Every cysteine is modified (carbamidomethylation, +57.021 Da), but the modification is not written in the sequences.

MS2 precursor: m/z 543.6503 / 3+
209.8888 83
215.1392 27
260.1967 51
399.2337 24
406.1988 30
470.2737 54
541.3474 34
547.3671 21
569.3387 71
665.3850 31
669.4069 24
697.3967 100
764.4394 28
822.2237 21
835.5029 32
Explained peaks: 260.20 = y2, 399.23 = b3, 406.20 = internal LEY, 470.27 = b4, 541.35 = a5, 569.34 = b5, 665.39 = y5, 669.41 = a7, 697.40 = b7
First choice: RIEAVAGPAVLEYLK
Estimated probability: 99%
Molecular formula: C75H125N19O21
Share of listed intensity explained: 66%
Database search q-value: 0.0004
Protein match: Alanine--tRNA ligase (alaS, B1XP68)
Protein positions: 692-706
Residues the ladder does not order: R1-E3, A6-G7, P8-V10, L11-Y13, L14-K15

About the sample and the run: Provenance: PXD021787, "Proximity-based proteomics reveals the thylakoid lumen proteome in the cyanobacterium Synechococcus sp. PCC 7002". Species listed for the study: Synechococcus sp. and Picosynechococcus sp. PCC 7002. Sample details: strain: PCC 7002; material: cells; medium: A+ medium, 37 °C, continuous light; treatment: biotin-phenol 2.5 mM 30 min then H2O2 10 mM 1 min (APEX2 labelling); extract: streptavidin enrichment of biotinylated proteins, on-bead trypsin digest. The enzyme used for digestion was trypsin. Mass spectrometer: Q Exactive HF-X. The peak lists were processed by MaxQuant, which moves fragments of known charge to their 1+ m/z.